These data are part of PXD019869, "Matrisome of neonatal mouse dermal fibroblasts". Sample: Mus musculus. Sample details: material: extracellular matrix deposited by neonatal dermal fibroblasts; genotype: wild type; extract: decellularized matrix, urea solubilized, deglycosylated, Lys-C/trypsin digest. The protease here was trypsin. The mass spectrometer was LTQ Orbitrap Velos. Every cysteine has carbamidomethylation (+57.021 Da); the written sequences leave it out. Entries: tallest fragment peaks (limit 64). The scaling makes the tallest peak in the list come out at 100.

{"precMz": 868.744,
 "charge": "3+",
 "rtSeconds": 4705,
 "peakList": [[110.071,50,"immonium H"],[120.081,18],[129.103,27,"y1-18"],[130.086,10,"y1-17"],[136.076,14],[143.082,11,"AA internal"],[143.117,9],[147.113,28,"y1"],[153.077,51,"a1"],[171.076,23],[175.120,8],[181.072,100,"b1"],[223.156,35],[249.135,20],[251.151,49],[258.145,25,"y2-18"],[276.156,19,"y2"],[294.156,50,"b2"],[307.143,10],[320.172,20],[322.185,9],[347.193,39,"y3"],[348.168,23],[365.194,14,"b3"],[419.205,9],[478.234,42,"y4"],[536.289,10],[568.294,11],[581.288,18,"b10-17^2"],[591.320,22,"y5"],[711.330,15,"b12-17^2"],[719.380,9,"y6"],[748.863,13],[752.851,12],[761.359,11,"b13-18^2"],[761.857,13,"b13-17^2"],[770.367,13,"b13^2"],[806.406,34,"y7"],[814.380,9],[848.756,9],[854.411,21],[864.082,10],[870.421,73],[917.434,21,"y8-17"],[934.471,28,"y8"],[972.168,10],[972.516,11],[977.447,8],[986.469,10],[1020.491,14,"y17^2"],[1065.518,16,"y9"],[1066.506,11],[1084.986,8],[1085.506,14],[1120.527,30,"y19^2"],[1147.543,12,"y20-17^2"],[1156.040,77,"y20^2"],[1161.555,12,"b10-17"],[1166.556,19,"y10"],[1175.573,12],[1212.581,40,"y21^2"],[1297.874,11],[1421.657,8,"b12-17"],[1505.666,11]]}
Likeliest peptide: (+43.01)-HLAAENRLTEMETMQSQLMAEK
Match confidence: 80%
Lower-ranked matches: other, probability 20%
Neutral mass: 2603.210 Da